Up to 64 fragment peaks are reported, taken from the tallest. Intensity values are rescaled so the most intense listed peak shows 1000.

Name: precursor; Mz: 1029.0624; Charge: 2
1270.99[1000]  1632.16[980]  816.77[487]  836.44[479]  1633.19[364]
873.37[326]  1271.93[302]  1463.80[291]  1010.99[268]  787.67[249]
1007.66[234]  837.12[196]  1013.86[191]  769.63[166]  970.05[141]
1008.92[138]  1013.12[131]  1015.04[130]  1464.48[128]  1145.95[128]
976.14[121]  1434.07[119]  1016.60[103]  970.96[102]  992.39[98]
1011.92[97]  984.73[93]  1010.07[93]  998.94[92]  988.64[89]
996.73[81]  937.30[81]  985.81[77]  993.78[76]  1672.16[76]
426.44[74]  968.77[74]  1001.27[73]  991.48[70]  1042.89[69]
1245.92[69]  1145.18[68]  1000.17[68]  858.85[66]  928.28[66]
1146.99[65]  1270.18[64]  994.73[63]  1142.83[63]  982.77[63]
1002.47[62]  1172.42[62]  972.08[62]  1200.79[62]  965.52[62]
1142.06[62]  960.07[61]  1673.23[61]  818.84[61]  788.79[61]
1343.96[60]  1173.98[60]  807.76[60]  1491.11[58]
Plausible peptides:
1. ALQLPTYPSQEELEVVIK 90%
Modifications: none
Elemental formula: C94H153N21O30
Matched intensity: 48%
Backbone bonds with an ion: 7 of 17
Neutral mass: 2056.110 Da
Residues whose order the peaks leave open: P5-T6, S9-K18
Assignments:
y11 1270.99
y14 1632.16
y14^2+ 816.77
y14 isotope 1633.19
y15^2+ 873.37
y11 isotope 1271.93
b7 787.67
b7-H2O 769.63
y12 1434.07
y17-H2O^2+ 984.73
y16^2+ 937.30
y17^2+ 993.78
b4 426.44
y16-H2O^2+ 928.28
a11 1200.79
b7 isotope 788.79
y10 1173.98

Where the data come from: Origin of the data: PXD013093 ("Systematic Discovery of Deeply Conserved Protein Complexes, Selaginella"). Biological source: Selaginella moellendorffii. The sample: run type: fraction series; material: green tissue; extract: native protein extract, size exclusion chromatography; fraction: SEC fraction 23. Digestion was done with trypsin. MS/MS acquired on Orbitrap Fusion Lumos. Low-resolution MS/MS; allow 0.5 m/z on fragment masses.